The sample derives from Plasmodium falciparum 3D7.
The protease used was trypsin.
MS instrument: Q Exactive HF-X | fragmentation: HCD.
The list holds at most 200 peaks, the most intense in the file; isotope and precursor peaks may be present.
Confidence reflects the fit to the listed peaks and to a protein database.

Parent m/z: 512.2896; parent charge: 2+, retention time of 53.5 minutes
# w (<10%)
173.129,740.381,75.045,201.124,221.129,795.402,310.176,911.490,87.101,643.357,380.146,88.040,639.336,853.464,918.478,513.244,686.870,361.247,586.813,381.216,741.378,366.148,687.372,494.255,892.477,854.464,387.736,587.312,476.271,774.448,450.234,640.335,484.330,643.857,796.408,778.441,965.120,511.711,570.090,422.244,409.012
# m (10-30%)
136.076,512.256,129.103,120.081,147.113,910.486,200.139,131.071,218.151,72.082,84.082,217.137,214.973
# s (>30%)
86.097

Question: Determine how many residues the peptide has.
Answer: 9 residues in total.

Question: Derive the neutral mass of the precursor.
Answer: The value is 1022.565 Da, the product of (m/z − 1.00728) and 2.

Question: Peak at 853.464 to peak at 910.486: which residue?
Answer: It works out to 57.022, which fits glycine (G) (residue mass 57.021).

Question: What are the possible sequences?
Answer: IGLTYDITK
Match confidence: 99%

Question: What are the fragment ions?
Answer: imm(K-NH3) (84.082); imm(L/I) (86.097); imm(L/I) 13C (87.101); imm(D) (88.040); y1-H2O (129.103); imm(Y) (136.076); y1 (147.113); y3 (361.247); internal TYD (380.146); y4 (476.271); y5 (639.336); y5 13C (640.335); y6 (740.381); y6 13C (741.378); y7 (853.464); y7 13C (854.464); y8-H2O (892.477); y8 (910.486); y8 13C (911.490)